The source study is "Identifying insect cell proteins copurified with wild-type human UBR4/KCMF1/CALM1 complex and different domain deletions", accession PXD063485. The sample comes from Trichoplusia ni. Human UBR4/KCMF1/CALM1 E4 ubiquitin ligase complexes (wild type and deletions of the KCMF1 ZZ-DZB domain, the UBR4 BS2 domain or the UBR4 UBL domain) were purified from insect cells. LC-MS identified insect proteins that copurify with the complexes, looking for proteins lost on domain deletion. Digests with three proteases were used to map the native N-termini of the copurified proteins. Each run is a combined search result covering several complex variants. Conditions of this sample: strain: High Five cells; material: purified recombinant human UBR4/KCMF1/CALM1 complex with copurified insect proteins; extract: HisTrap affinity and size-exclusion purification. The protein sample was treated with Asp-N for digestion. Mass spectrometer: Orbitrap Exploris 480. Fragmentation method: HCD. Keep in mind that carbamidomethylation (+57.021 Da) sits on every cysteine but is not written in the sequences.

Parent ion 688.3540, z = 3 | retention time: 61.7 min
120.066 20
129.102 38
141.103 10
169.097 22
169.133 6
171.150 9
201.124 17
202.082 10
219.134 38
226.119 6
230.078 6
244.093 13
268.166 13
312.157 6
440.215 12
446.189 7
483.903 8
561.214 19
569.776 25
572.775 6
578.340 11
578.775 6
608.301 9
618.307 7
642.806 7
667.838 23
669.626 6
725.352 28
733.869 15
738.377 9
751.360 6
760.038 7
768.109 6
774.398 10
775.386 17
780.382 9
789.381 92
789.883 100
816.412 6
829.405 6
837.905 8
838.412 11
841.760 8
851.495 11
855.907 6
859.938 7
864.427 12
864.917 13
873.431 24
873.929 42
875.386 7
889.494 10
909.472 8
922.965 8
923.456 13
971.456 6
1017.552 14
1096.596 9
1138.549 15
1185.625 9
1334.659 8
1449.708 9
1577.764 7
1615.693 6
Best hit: DKSDDPNRPLPVDQPAVVT, 98%
PTMs: none
Chemical formula: C88H143N25O32
Precursor error: +3.4 ppm
Intensity explained: 69%
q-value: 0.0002
Source protein: Protein PRRC2C-like (LOC113493000, A0A7E5VE28)
Organism: Trichoplusia ni
Order not fixed by the main ion series: D1-D4, P6-L10
Fragment annotation: 789.88 [b14^2+ iso1]; 789.38 [b14^2+]; 873.93 [b16^2+ iso1]; 219.13 [y2]; 725.35 [b13^2+]; 569.78 [b10^2+]; 873.43 [b16^2+]; 667.84 [b12^2+]; 169.10 [int(PA)]; 120.07 [y1]; 561.21 [b5]; 201.12 [y2-18]; 1138.55 [b10]; 244.09 [int(DQ)]; 864.92 [b16-17^2+]; 268.17 [int(PAV)]; 440.22 [int(PVDQ)]; 864.43 [b16-18^2+]; 838.41 [b15^2+ iso1]; 578.34 [int(PNRPL)]; 141.10 [int(PA-28)]; 608.30 [int(PVDQPA)]; 780.38 [b14-18^2+]; 1449.71 [b13]; 837.91 [b15^2+]; 1334.66 [b12]; 922.97 [b17^2+]; 446.19 [b4]; 1577.76 [b14]; 618.31 [b11^2+]; 312.16 [int(PVD)]; 226.12 [b2-18]; 829.41 [b15-17^2+]